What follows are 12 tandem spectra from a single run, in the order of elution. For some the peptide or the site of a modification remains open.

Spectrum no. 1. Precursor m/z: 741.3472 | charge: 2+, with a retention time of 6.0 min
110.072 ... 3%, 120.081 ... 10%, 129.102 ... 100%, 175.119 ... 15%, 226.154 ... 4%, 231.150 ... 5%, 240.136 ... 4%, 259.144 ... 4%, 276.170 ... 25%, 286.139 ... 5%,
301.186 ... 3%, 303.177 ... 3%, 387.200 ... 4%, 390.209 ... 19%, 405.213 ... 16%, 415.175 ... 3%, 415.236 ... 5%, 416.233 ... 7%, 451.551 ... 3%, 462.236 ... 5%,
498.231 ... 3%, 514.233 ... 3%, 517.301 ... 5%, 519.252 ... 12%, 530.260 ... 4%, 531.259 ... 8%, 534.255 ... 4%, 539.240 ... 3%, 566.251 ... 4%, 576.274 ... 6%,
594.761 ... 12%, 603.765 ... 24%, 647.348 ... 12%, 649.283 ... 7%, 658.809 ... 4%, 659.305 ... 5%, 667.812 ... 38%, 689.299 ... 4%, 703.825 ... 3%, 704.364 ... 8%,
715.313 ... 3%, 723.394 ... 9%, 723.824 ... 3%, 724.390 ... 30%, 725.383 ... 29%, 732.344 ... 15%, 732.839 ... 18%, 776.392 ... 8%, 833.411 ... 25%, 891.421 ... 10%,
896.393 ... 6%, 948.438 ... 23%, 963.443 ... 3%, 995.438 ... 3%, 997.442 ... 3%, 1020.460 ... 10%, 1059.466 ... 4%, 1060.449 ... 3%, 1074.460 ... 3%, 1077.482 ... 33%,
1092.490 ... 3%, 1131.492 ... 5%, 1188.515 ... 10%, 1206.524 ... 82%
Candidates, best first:
  FKEEDE(cam)KESQR (prob. 0.60)
  FKEEDEK(cam)ESQR (prob. 0.10)
Labelled peaks, assuming the first: 175.119 (y1 +R), 303.177 (y2 +Q), 390.209 (y3 +S), 519.252 (y4 +E), 647.348 (y5 +K), 833.411 (y6 +E(cam)), 948.438 (y7 +D), 1077.482 (y8 +E), 539.240 (y8²⁺), 1206.524 (y9 +E), 603.765 (y9²⁺), 667.812 (y10²⁺ +K), 276.170 (b2 +FK), 405.213 (b3 +E), 534.255 (b4 +E), 649.283 (b5 +D), 963.443 (b7 +E(cam)K), 1092.490 (b8 +E), 1059.466 (y8-H2O), 1060.449 (y8-NH3), 1188.515 (y9-H2O), 594.761 (y9-H2O²⁺), 658.809 (y10-H2O²⁺), 659.305 (y10-NH3²⁺), 259.144 (b2-NH3), 387.200 (b3-H2O), 732.344 (precursor-H2O²⁺), 732.839 (precursor-NH3²⁺), 120.081 (immonium F)

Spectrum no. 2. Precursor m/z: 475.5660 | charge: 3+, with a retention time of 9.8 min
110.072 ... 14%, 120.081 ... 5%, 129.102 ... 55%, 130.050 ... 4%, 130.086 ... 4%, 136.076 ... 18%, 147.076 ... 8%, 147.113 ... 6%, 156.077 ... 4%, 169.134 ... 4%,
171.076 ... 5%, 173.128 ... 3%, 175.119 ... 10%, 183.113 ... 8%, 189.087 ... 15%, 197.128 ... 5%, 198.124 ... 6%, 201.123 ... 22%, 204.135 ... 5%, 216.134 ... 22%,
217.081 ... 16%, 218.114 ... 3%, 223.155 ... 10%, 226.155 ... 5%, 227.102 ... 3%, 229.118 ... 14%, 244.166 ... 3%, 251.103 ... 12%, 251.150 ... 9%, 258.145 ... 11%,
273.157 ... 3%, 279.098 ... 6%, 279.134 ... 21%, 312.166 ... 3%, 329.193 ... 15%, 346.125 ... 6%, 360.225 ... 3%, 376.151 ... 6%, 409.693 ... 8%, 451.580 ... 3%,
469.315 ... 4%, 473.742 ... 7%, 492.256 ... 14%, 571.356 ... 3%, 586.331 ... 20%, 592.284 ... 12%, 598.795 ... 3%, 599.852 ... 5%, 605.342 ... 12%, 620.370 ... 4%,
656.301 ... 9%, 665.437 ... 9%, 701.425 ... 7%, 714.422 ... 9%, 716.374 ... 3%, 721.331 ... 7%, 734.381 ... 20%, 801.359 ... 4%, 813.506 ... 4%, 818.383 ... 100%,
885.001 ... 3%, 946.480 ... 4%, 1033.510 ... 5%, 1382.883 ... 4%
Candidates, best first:
  IDYSKPEATNMR (prob. 0.99)
PTMs: none
Mass error: -0.3 ppm
Source protein: Deoxyhypusine synthase (DYS1, P38791)
Labelled peaks: 175.119 (y1 +R), 592.284 (y5), 721.331 (y6 +E), 818.383 (y7 +P), 409.693 (y7²⁺), 946.480 (y8 +K), 473.742 (y8²⁺), 1033.510 (y9 +S), 598.795 (y10²⁺ +Y), 656.301 (y11²⁺ +D), 229.118 (b2 +ID), 801.359 (y7-NH3), 201.123 (a2), 136.076 (immonium Y)

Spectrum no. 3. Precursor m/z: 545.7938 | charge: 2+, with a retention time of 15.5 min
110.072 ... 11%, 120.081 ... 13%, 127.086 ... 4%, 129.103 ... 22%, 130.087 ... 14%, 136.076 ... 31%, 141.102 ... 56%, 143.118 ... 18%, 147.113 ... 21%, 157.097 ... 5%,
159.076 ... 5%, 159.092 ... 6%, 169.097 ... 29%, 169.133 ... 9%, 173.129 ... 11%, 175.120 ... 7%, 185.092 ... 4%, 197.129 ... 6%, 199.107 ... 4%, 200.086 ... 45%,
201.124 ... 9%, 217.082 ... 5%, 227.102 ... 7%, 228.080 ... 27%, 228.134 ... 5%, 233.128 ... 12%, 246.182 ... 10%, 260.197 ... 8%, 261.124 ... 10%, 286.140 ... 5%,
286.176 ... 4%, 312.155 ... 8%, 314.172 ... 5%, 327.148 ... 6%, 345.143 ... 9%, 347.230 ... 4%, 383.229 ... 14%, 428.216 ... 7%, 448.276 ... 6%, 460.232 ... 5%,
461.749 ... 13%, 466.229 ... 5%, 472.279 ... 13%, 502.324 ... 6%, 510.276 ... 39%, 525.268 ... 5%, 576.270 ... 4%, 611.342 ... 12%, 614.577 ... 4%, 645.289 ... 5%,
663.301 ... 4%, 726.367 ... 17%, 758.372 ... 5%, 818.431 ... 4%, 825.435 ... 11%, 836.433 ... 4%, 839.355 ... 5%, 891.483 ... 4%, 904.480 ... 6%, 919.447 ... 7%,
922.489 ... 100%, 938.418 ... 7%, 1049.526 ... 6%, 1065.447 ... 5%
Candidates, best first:
  APPVDYTSLK (prob. 0.99)
PTMs: none
Mass error: +2.2 ppm
Source protein: Aromatic amino acid aminotransferase 2 (ARO9, P38840)
Labelled peaks: 147.113 (y1 +K), 260.197 (y2 +L), 347.230 (y3 +S), 448.276 (y4 +T), 611.342 (y5 +Y), 726.367 (y6 +D), 825.435 (y7 +V), 922.489 (y8 +P), 461.749 (y8²⁺), 510.276 (y9²⁺ +P), 169.097 (b2 +AP), 129.103 (y1-H2O), 130.087 (y1-NH3), 904.480 (y8-H2O), 141.102 (a2), 169.133 (internal PV-CO), 173.129 (internal SL-CO), 197.129 (internal PV), 201.124 (internal SL), 312.155 (internal PVD), 576.270 (internal PVDYT), 663.301 (internal PVDYTS), 136.076 (immonium Y)

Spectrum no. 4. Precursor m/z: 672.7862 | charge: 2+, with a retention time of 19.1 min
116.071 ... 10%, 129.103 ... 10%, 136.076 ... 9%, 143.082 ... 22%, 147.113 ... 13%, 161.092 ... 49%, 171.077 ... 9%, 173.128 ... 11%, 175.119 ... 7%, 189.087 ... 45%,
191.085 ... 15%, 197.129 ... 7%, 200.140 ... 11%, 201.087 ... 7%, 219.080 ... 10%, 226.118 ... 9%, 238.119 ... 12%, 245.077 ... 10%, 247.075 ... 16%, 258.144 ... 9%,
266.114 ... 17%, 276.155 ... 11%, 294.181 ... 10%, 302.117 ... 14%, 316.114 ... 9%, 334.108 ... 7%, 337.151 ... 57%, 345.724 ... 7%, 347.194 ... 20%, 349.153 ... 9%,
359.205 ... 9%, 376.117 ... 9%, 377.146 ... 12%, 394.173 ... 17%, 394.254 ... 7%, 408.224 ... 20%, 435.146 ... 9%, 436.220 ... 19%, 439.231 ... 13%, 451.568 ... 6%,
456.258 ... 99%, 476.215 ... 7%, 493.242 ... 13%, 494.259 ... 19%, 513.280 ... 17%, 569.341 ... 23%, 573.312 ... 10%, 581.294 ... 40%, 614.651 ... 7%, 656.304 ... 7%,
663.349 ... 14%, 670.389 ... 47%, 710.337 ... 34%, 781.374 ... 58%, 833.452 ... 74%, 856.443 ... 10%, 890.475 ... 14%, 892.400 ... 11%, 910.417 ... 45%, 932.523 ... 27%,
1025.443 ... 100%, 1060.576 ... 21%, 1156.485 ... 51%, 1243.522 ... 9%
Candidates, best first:
  TSMDEAESFAEK (prob. 0.99)
PTMs: none
Mass error: +2.0 ppm
Source protein: Multifunctional protein URA2 (URA2, P07259)
Labelled peaks: 147.113 (y1 +K), 276.155 (y2 +E), 347.194 (y3 +A), 494.259 (y4 +F), 581.294 (y5 +S), 710.337 (y6 +E), 781.374 (y7 +A), 910.417 (y8 +E), 1025.443 (y9 +D), 1156.485 (y10 +M), 1243.522 (y11 +S), 189.087 (b2 +TS), 129.103 (y1-H2O), 258.144 (y2-H2O), 892.400 (y8-H2O), 171.077 (b2-H2O), 302.117 (b3-H2O), 161.092 (a2), 191.085 (internal SM-CO), 201.087 (internal EA), 219.080 (internal SM), 245.077 (internal DE), 247.075 (internal MD), 316.114 (internal DEA), 334.108 (internal SMD), 376.117 (internal MDE)

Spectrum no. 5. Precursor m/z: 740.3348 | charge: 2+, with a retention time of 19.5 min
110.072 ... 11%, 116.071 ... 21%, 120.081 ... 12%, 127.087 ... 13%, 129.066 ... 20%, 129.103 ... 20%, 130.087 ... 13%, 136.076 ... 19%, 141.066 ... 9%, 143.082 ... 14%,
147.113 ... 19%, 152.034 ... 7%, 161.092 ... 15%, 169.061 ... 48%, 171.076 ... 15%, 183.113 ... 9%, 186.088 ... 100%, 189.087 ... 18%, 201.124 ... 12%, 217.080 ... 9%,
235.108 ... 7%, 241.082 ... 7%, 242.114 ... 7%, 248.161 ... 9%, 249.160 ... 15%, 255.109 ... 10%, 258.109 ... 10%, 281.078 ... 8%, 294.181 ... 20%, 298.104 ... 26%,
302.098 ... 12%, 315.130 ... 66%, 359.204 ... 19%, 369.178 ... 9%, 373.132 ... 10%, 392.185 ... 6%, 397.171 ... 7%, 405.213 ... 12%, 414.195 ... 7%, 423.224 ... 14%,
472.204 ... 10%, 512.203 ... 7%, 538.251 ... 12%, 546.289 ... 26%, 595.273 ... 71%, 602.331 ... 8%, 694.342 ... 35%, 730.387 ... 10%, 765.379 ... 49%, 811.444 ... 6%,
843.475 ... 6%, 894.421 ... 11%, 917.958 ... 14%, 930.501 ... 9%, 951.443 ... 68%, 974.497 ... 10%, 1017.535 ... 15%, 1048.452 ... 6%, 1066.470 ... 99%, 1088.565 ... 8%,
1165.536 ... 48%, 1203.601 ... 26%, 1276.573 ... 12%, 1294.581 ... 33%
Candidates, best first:
  GQEVDGEAVGDEFK (prob. 0.99)
PTMs: none
Mass error: +1.7 ppm
Source protein: Small ribosomal subunit protein eS6A (RPS6A, P0CX37)
Labelled peaks: 147.113 (y1 +K), 294.181 (y2 +F), 423.224 (y3 +E), 538.251 (y4 +D), 595.273 (y5 +G), 694.342 (y6 +V), 765.379 (y7 +A), 894.421 (y8 +E), 951.443 (y9 +G), 1066.470 (y10 +D), 1165.536 (y11 +V), 1294.581 (y12 +E), 186.088 (b2 +GQ), 315.130 (b3 +E), 414.195 (b4 +V), 129.103 (y1-H2O), 130.087 (y1-NH3), 405.213 (y3-H2O), 1048.452 (y10-H2O), 1276.573 (y12-H2O), 169.061 (b2-NH3), 298.104 (b3-NH3), 397.171 (b4-NH3), 512.203 (b5-NH3), 258.109 (internal QE), 302.098 (internal DGE), 472.204 (internal QEVD), 120.081 (immonium F)

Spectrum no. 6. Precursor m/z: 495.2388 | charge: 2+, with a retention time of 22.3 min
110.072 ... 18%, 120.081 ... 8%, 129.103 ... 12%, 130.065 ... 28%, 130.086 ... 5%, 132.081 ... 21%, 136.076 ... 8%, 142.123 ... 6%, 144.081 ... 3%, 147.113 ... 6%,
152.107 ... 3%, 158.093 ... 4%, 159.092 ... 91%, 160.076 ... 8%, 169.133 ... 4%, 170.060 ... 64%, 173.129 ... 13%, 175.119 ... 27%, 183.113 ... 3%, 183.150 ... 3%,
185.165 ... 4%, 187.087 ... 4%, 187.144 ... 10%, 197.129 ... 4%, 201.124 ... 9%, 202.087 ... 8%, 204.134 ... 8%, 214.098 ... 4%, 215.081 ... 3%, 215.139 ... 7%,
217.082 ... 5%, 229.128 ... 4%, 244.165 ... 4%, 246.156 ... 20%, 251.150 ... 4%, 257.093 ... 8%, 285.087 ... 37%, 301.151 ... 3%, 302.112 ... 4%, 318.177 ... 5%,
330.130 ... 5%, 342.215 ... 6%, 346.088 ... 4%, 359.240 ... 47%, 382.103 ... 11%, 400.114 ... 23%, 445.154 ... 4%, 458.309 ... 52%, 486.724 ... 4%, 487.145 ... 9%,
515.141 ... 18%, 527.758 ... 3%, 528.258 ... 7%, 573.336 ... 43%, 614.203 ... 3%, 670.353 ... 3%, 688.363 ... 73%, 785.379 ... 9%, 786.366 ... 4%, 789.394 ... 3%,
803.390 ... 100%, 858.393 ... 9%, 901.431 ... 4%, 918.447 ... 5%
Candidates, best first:
  WDDDVLAR (prob. 0.99)
PTMs: none
Mass error: +1.7 ppm
Source protein: Cystathionine beta-synthase (CYS4, P32582)
Labelled peaks: 175.119 (y1 +R), 246.156 (y2 +A), 359.240 (y3 +L), 458.309 (y4 +V), 573.336 (y5 +D), 688.363 (y6 +D), 803.390 (y7 +D), 302.112 (b2 +WD), 158.093 (y1-NH3), 229.128 (y2-NH3), 342.215 (y3-NH3), 670.353 (y6-H2O), 785.379 (y7-H2O), 786.366 (y7-NH3), 486.724 (precursor-NH3²⁺), 330.130 (internal DDV), 346.088 (internal DDD), 445.154 (internal DDDV), 159.092 (immonium W)

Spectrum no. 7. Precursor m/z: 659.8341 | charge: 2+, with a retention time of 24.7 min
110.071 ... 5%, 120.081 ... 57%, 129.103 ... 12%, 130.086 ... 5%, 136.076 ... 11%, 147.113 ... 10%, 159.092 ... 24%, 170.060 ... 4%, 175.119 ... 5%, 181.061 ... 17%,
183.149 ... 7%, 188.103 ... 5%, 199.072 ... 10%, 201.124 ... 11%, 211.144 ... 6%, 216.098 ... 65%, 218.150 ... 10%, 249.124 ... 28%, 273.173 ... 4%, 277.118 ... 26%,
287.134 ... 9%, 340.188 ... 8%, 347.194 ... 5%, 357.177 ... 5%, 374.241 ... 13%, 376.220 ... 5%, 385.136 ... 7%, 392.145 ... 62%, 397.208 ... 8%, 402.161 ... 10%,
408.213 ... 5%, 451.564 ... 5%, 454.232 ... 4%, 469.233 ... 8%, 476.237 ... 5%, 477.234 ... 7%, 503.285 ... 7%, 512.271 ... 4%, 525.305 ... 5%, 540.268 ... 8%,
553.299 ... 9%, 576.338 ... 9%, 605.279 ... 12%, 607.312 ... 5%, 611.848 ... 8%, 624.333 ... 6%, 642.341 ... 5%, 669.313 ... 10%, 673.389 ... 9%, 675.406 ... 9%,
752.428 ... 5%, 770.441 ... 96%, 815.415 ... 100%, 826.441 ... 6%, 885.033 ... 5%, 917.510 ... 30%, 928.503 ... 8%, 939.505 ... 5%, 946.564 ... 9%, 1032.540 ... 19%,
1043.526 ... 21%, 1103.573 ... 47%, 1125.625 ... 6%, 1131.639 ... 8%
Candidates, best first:
  SQADFPGLEGVAK (prob. 0.99)
PTMs: none
Mass error: -2.1 ppm
Source protein: Threonine--tRNA ligase, cytoplasmic (THS1, P04801)
Labelled peaks: 147.113 (y1 +K), 218.150 (y2 +A), 374.241 (y4 +GV), 503.285 (y5 +E), 673.389 (y7 +GL), 770.441 (y8 +P), 917.510 (y9 +F), 1032.540 (y10 +D), 1103.573 (y11 +A), 216.098 (b2 +SQ), 287.134 (b3 +A), 402.161 (b4 +D), 129.103 (y1-H2O), 130.086 (y1-NH3), 201.124 (y2-NH3), 752.428 (y8-H2O), 607.312 (y12-H2O²⁺), 199.072 (b2-NH3), 385.136 (b4-NH3), 188.103 (a2), 357.177 (internal GLEG), 397.208 (internal PGLE), 454.232 (internal PGLEG), 553.299 (internal PGLEGV), 120.081 (immonium F)

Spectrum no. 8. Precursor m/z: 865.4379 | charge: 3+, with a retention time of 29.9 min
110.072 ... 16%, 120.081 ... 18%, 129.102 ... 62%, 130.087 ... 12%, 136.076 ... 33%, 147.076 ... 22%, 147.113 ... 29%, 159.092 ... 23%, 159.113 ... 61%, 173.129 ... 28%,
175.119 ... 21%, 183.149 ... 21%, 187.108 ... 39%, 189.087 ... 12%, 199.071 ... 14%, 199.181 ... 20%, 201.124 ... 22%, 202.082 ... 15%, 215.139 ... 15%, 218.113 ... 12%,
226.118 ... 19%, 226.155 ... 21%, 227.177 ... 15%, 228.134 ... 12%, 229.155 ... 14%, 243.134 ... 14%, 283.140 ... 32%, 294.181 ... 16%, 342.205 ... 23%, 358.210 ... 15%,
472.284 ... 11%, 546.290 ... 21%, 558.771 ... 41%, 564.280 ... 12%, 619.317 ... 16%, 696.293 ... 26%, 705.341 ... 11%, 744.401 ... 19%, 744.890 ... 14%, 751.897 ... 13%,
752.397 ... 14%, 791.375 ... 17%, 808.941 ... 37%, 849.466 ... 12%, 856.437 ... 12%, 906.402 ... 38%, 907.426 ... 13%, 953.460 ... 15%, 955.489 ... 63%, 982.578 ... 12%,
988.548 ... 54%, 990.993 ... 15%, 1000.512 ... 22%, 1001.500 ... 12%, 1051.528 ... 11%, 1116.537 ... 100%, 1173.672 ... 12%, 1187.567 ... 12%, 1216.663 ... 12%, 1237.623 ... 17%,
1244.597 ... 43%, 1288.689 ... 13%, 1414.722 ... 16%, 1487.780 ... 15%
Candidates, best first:
  SVDSPKPPFPQGIGAPIDEQNC(cam)IK (prob. 0.90)
PTMs: carbamidomethylation on C22
Mass error: +2.8 ppm
Source protein: Aromatic/aminoadipate aminotransferase 1 (ARO8, P53090)
Labelled peaks: 147.113 (y1 +K), 791.375 (y6), 906.402 (y7 +D), 1116.537 (y9 +PI), 558.771 (y9²⁺), 1187.567 (y10 +A), 1244.597 (y11 +G), 990.993 (y18²⁺), 187.108 (b2 +SV), 955.489 (b9), 1237.623 (b12 +PQG), 619.317 (b12²⁺), 129.102 (y1-H2O), 130.087 (y1-NH3), 159.113 (a2), 226.118 (internal GAP), 228.134 (internal GIG), 283.140 (internal PQG), 120.081 (immonium F)

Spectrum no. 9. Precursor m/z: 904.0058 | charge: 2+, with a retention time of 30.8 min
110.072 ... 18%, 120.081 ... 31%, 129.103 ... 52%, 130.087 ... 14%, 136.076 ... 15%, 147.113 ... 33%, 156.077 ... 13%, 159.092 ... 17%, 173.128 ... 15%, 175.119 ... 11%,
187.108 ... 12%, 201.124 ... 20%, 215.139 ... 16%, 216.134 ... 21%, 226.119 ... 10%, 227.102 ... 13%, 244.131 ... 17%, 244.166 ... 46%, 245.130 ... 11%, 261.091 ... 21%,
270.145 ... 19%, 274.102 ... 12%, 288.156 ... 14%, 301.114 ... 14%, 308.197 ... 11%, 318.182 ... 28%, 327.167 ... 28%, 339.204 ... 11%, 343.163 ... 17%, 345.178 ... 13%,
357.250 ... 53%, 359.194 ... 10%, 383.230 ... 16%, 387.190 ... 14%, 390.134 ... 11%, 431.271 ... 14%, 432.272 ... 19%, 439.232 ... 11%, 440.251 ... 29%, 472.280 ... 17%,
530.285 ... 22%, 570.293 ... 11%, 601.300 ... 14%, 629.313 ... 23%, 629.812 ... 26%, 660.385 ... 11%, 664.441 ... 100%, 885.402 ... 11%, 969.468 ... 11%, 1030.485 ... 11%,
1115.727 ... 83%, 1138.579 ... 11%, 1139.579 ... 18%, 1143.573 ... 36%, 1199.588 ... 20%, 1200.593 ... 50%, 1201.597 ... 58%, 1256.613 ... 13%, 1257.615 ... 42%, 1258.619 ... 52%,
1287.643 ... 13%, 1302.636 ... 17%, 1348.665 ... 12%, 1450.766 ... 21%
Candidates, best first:
  MEESSKPLQIPPLPLK (prob. 0.90)
PTMs: none
Mass error: +0.5 ppm
Source protein: C-1-tetrahydrofolate synthase, cytoplasmic (ADE3, P07245)
Labelled peaks: 147.113 (y1 +K), 357.250 (y3 +PL), 664.441 (y6 +PPL), 1115.727 (y10), 261.091 (b2 +ME), 390.134 (b3 +E), 1030.485 (b9), 1143.573 (b10 +I), 1450.766 (b13 +PPL), 129.103 (y1-H2O), 130.087 (y1-NH3), 885.402 (b8-NH3), 308.197 (internal IPP), 339.204 (internal PLQ)

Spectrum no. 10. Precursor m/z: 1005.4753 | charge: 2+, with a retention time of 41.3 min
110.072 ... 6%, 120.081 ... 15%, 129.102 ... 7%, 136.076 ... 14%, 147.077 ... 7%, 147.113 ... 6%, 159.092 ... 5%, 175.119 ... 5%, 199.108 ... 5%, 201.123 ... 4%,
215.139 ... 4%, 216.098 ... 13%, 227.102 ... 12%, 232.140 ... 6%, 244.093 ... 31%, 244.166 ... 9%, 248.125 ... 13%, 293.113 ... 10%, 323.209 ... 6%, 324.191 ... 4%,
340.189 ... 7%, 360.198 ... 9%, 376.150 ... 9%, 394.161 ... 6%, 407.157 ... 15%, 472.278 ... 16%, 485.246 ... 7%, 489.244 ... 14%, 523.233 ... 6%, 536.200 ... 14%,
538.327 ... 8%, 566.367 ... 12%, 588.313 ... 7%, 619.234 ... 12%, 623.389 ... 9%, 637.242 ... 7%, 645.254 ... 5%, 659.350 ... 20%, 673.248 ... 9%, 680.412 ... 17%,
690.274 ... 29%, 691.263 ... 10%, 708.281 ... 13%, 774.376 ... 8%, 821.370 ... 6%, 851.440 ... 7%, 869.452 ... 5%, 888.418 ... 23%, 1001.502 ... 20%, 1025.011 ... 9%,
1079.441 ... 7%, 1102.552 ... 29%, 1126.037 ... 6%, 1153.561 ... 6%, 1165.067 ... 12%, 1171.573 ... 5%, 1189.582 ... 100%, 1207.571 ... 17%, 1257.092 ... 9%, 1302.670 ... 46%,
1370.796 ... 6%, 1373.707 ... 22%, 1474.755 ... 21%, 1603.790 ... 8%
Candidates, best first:
  (cam)-GEYETAISTLNDAVEQGR (prob. 0.50)
  GE(cam)YETAISTLNDAVEQGR (prob. 0.25)
Labelled peaks, assuming the first: 175.119 (y1 +R), 232.140 (y2 +G), 360.198 (y3 +Q), 489.244 (y4 +E), 588.313 (y5 +V), 659.350 (y6 +A), 774.376 (y7 +D), 888.418 (y8 +N), 1001.502 (y9 +L), 1102.552 (y10 +T), 1189.582 (y11 +S), 1302.670 (y12 +I), 1373.707 (y13 +A), 1474.755 (y14 +T), 1603.790 (y15 +E), 244.093 (b2 +(cam)-GE), 407.157 (b3 +Y), 536.200 (b4 +E), 637.242 (b5 +T), 708.281 (b6 +A), 821.370 (b7 +I), 1171.573 (y11-H2O), 619.234 (b5-H2O), 690.274 (b6-H2O), 216.098 (a2), 201.123 (internal IS), 215.139 (internal TL), 293.113 (internal EY), 376.150 (internal YET-H2O), 394.161 (internal YET), 136.076 (immonium Y)

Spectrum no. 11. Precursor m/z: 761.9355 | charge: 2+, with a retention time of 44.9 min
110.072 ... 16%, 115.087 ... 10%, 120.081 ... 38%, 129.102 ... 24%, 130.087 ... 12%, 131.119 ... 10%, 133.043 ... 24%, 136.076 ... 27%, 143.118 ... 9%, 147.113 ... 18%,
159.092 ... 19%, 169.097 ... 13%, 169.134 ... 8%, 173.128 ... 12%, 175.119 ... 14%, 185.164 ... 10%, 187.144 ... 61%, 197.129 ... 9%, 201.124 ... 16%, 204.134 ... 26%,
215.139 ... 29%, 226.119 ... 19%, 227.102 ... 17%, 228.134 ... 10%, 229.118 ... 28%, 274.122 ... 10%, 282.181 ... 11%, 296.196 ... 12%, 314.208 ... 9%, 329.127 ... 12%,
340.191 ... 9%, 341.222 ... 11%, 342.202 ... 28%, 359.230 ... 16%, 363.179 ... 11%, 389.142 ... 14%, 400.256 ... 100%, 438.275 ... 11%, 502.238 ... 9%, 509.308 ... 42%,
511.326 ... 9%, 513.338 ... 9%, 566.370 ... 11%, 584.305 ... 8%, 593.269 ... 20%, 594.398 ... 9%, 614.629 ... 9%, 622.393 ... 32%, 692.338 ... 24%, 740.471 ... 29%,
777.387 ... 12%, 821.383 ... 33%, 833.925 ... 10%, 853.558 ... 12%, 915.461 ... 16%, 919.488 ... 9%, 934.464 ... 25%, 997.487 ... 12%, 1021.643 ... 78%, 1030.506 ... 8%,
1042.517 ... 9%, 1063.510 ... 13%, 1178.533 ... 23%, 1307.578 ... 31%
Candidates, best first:
  LDLC(cam)PALGVAIPVGK (prob. 0.99)
PTMs: carbamidomethylation on C4
Mass error: -1.6 ppm
Source protein: Phosphoribosylformylglycinamidine synthase (ADE6, P38972)
Labelled peaks: 147.113 (y1 +K), 204.134 (y2 +G), 400.256 (y4 +PV), 513.338 (y5 +I), 740.471 (y8 +GVA), 853.558 (y9 +L), 1021.643 (y11 +PA), 511.326 (y11²⁺), 229.118 (b2 +LD), 342.202 (b3 +L), 502.238 (b4 +C(cam)), 129.102 (y1-H2O), 130.087 (y1-NH3), 201.124 (a2), 314.208 (a3), 228.134 (internal GVA), 282.181 (internal PAL), 329.127 (internal C(cam)PA), 341.222 (internal ALGV), 438.275 (internal PALGV), 509.308 (internal PALGVA), 133.043 (immonium C(cam))

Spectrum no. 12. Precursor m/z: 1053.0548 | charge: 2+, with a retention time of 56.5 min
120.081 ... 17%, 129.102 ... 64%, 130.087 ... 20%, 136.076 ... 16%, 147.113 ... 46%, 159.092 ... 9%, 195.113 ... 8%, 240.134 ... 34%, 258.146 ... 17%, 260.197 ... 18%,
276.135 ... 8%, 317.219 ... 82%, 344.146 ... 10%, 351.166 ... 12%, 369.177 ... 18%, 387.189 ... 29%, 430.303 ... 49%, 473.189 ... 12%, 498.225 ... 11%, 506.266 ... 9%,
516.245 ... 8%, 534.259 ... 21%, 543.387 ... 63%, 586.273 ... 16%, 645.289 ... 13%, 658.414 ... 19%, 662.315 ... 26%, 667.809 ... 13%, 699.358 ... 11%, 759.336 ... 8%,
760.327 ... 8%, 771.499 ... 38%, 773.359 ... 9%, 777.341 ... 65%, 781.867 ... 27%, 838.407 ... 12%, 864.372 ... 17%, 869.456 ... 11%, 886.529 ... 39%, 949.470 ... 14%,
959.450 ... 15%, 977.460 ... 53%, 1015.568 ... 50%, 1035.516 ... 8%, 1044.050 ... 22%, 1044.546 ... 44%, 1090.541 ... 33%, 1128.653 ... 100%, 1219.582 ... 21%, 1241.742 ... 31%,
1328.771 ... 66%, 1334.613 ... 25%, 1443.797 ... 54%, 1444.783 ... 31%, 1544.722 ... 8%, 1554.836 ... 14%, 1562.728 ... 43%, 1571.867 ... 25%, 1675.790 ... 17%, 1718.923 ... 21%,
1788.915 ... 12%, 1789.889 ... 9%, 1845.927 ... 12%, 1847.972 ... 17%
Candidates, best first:
  KEEFQDSILEDLDLLGIK (prob. 0.99)
PTMs: none
Mass error: +0.5 ppm
Source protein: Glutamate--tRNA ligase, cytoplasmic (GUS1, P46655)
Labelled peaks: 147.113 (y1 +K), 260.197 (y2 +I), 317.219 (y3 +G), 430.303 (y4 +L), 543.387 (y5 +L), 658.414 (y6 +D), 771.499 (y7 +L), 886.529 (y8 +D), 1015.568 (y9 +E), 1128.653 (y10 +L), 1241.742 (y11 +I), 1328.771 (y12 +S), 1443.797 (y13 +D), 1571.867 (y14 +Q), 1718.923 (y15 +F), 1847.972 (y16 +E), 258.146 (b2 +KE), 387.189 (b3 +E), 534.259 (b4 +F), 662.315 (b5 +Q), 777.341 (b6 +D), 864.372 (b7 +S), 977.460 (b8 +I), 1090.541 (b9 +L), 1219.582 (b10 +E), 1334.613 (b11 +D), 667.809 (b11²⁺), 1562.728 (b13 +LD), 781.867 (b13²⁺), 838.407 (b14²⁺ +L), 1845.927 (b16 +LG), 129.102 (y1-H2O), 130.087 (y1-NH3), 1554.836 (y14-NH3), 240.134 (b2-H2O), 369.177 (b3-H2O), 516.245 (b4-H2O), 645.289 (b5-NH3), 759.336 (b6-H2O), 959.450 (b8-H2O), 1544.722 (b13-H2O), 773.359 (b13-NH3²⁺), 949.470 (a8), 1044.050 (precursor-H2O²⁺), 1044.546 (precursor-NH3²⁺), 276.135 (internal FQ), 344.146 (internal DLD), 473.189 (internal EDLD), 120.081 (immonium F)

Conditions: The sample comes from Saccharomyces cerevisiae. Sample details: material: affinity-purified protein complexes from cell lysate; medium: YPD rich medium; time: grown to OD600 1.0; extract: anti-FLAG or IgG bead affinity purification, on-bead trypsin digest. Peptides were generated by digestion with trypsin. Spectra were acquired by HCD fragmentation; the instrument was Q Exactive HF.